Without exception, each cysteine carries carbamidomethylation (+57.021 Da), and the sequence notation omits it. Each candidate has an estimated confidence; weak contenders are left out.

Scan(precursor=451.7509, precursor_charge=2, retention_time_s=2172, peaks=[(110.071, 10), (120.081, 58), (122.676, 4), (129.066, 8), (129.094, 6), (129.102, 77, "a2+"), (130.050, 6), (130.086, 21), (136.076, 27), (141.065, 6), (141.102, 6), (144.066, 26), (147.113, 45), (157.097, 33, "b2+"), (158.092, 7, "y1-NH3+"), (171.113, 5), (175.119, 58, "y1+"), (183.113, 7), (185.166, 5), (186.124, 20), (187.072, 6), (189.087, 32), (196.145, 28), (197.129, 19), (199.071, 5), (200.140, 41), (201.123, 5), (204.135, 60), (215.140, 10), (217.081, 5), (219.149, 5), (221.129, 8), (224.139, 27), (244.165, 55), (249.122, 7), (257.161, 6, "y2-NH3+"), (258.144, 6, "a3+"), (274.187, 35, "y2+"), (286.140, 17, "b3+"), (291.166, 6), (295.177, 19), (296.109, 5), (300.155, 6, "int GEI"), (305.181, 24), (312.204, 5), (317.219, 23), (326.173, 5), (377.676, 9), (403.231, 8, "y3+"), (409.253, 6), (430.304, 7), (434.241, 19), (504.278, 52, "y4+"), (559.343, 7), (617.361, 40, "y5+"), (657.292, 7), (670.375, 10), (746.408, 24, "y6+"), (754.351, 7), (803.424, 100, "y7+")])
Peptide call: VGEITEVR, probability 0.99
Modifications: none
Molecular formula: C38H67N11O14
Precursor mass error: +0.4 ppm
Explained intensity: 39%
Cleavages seen: 7 of 7
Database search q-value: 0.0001
Organism: Solanum lycopersicum
Measured neutral mass: 901.487 Da
Order taken from the database: none

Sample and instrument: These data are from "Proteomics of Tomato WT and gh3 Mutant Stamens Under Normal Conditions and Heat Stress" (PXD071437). The sample was taken from Solanum lycopersicum. The sample was digested using trypsin. Source instrument: Q Exactive.